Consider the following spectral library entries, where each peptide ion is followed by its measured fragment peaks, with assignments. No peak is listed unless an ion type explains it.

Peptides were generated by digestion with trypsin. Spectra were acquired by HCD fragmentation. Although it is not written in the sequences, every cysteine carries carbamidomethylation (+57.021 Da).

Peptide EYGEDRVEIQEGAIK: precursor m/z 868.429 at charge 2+
129.102; 41 [y1-H2O]
130.086; 57 [y1-NH3]
136.076; 24 [Imm-Y]
147.113; 100 [y1]
187.072; 19 [int GE]
230.113; 19 [int QE-CO]
258.110; 28 [int QE]
260.197; 66 [y2]
265.118; 29 [a2]
315.129; 58 [int QEG]
331.235; 21 [y3]
388.256; 51 [y4]
571.835; 21 [y10^2]
628.335; 30 [y6-NH3]
629.338; 34 [y11^2]
859.421; 68 [parent-H2O^2]
978.412; 38 [b8]
1091.501; 50 [b9]
1092.498; 62 [b9 M+1]
1219.578; 35 [b10]
1348.625; 40 [b11]
1405.606; 38 [b12]
1476.649; 85 [b13]
Match confidence: 0.99

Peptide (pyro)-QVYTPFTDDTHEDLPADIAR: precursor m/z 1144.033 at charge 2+
175.119; 23 [y1]
217.134; 16 [int PF-CO]
237.124; 19 [int YT-CO]
245.129; 10 [int PF]
246.156; 17 [y2]
265.119; 13 [int YT]
284.124; 8 [int PAD]
346.176; 23 [a3]
359.240; 60 [y3]
374.171; 28 [b3]
457.209; 18 [b4-H2O]
461.204; 13 [int PFTD]
475.219; 41 [b4]
576.231; 14 [int PFTDD]
642.357; 100 [y6]
755.442; 79 [y7]
784.862; 21 [y14^2]
870.469; 28 [y8]
897.917; 18 [y16-H2O^2]
906.926; 78 [y16^2]
957.452; 14 [y17^2]
999.510; 34 [y9]
1135.021; 16 [parent-H2O^2]
1136.562; 35 [y10]
1237.624; 33 [y11]
1352.640; 22 [y12]
1568.729; 27 [y14]
1715.792; 8 [y15]
1716.793; 13 [y15 M+1]
1795.832; 10 [y16-NH3]
1812.840; 67 [y16]
Match confidence: 0.99

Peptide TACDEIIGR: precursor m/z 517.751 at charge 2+
74.061; 18 [a1]
84.045; 17 [Imm-E-H2O]
86.097; 100 [Imm-L/I]
88.040; 5 [Imm-D]
102.056; 8 [Imm-E]
133.043; 25 [Imm-C(cam)]
145.097; 45 [a2]
158.093; 5 [y1-NH3]
173.092; 22 [b2]
175.119; 28 [y1]
232.141; 11 [y2]
345.224; 12 [y3]
405.110; 6 [int CDE]
431.711; 5 [y7^2]
458.308; 12 [y4]
587.355; 16 [y5]
702.378; 23 [y6]
862.407; 29 [y7]
Match confidence: 0.99

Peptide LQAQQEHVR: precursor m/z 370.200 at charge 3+
84.045; 14 [Imm-E-H2O]
86.097; 100 [Imm-L/I]
101.072; 15 [Imm-Q]
110.072; 11 [Imm-H]
158.092; 2 [y1-NH3]
172.108; 4 [int QA-CO]
175.119; 19 [y1]
200.103; 10 [int QA]
206.127; 2 [y3^2]
225.124; 4 [b2-NH3]
242.150; 4 [b2]
274.188; 10 [y2]
325.672; 2 [y5-H2O^2]
326.166; 4 [y5-NH3^2]
328.162; 3 [int QAQ]
389.702; 8 [y6-H2O^2]
390.195; 13 [y6-NH3^2]
411.247; 14 [y3]
434.226; 5 [y7^2]
489.250; 10 [y8-H2O^2]
489.745; 10 [y8-NH3^2]
522.275; 2 [y4-H2O]
540.290; 13 [y4]
650.339; 2 [y5-H2O]
651.323; 5 [y5-NH3]
668.348; 22 [y5]
779.383; 3 [y6-NH3]
796.405; 4 [y6]
867.446; 2 [y7]
Match confidence: 0.99